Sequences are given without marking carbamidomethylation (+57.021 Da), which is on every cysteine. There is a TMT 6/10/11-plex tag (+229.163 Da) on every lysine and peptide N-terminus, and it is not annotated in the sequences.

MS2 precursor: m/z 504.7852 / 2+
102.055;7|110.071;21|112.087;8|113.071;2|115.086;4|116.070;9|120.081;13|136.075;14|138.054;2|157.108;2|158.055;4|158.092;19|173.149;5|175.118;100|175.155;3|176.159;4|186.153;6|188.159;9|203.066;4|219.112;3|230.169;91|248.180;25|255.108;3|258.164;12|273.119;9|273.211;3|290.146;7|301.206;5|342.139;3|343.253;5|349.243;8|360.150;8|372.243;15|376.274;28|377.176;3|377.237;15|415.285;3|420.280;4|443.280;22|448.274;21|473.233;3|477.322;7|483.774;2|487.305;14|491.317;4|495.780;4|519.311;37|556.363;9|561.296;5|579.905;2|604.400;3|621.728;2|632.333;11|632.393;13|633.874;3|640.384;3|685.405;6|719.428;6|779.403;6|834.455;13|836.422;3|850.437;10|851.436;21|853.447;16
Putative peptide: FAALSDR
Certainty: 99%
Other candidates: none
Precursor mass error: -4.4 ppm; Matched intensity: 56%; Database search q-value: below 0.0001; Organism: Mus musculus
Assignments: y1 = 175.118; y2 = 290.146; y3 = 377.176; y5 = 561.296; y6 = 632.333; b1 = 377.237; b2 = 448.274; b3 = 519.311; b4 = 632.393; b5 = 719.428; b6 = 834.455; y1-H2O = 157.108; y1-NH3 = 158.092; y2-NH3 = 273.119; y3-NH3 = 360.150; y4-NH3 = 473.233; a1 = 349.243; a2 = 420.280; a3 = 491.317; a4 = 604.400; precursor-H2O 2+ = 495.780; internal-SD = 203.066; R-NH3 immonium = 112.087; F immonium = 120.081; intact tag = 230.169

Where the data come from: The sample was obtained from Mus musculus. Digest: trypsin. MS instrument: Q Exactive Plus | fragmentation: HCD.